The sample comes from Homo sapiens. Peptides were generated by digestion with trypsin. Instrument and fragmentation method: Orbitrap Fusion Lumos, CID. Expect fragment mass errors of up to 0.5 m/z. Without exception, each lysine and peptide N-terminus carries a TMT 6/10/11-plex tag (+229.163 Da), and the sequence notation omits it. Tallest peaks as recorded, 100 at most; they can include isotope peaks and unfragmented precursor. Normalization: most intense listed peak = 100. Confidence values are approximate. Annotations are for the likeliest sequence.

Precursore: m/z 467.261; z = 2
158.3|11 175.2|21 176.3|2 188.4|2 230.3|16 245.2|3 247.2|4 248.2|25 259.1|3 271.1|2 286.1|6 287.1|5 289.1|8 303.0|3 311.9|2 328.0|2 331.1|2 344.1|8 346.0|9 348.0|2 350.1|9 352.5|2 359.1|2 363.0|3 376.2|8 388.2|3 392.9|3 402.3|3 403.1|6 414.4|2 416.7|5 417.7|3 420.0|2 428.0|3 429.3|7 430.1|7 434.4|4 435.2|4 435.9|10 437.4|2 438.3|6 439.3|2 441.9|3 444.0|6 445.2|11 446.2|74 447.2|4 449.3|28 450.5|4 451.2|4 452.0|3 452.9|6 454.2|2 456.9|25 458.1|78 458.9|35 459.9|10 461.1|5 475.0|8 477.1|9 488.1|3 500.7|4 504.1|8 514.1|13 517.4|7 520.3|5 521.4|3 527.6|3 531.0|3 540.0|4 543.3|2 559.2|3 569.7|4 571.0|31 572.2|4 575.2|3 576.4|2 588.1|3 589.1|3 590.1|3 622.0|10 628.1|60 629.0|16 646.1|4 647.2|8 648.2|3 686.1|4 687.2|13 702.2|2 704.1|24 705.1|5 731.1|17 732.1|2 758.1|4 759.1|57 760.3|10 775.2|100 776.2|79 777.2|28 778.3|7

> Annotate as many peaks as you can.
363.0 y3 | 420.0 y4 | 477.1 y5 | 647.2 y7 | 344.1 b2 | 456.9 b3 | 514.1 b4 | 571.0 b5 | 628.1 b6 | 759.1 b7 | 346.0 y3-NH3 | 259.1 a1 | 458.1 precursor-H2O 2+ | 572.2 b5 isotope | 629.0 b6 isotope | 648.2 y7 isotope | 760.3 b7 isotope

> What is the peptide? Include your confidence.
{"GGLGGGMR": "98%"}